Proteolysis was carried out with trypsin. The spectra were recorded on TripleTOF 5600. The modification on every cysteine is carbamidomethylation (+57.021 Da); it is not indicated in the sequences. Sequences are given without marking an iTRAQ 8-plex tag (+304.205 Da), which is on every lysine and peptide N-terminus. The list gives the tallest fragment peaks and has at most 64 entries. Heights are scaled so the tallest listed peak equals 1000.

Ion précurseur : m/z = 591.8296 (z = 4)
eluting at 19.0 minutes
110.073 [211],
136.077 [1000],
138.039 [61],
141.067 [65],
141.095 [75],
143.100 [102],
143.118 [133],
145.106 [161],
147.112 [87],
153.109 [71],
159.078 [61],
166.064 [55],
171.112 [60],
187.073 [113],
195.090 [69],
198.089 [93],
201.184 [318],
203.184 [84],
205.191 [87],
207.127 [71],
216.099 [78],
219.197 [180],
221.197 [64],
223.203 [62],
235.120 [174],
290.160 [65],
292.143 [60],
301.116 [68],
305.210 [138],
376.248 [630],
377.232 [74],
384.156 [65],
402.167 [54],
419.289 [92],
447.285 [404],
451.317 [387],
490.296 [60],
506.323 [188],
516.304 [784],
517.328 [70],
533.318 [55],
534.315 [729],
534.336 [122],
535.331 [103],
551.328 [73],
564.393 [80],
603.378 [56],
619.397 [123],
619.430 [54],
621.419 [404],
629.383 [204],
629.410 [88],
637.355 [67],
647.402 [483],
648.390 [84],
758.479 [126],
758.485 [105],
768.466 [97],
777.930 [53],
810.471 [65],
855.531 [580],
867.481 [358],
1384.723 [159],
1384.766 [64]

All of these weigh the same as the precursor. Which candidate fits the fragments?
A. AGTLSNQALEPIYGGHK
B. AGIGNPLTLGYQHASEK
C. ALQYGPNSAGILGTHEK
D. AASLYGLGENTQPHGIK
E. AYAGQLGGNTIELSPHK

Chosen: D (AASLYGLGENTQPHGIK). b and y ions with a match: 4 for A, 3 for B, 3 for C, 13 for D and 2 for E.

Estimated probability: 99%
Matched peaks: 136.08 (Y immonium) | 516.30 (b3-H2O+) | 534.32 (b3+) | 376.25 (b1+) | 855.53 (y5+) | 647.40 (b4+) | 621.42 (y3+) | 447.29 (b2+) | 451.32 (y1+) | 867.48 (b6+) | 110.07 (H immonium) | 629.38 (b4-H2O+) | 506.32 (a3+) | 235.12 (int PH) | 305.21 (tag ion) | 143.12 (int GL-CO) | 758.49 (y4+) | 419.29 (a2+) | 564.39 (y2+) | 216.10 (int NT) | 301.12 (int GEN) | 810.47 (b5+) | 1384.77 (y10+) | 171.11 (int GL) | 777.93 (y12++)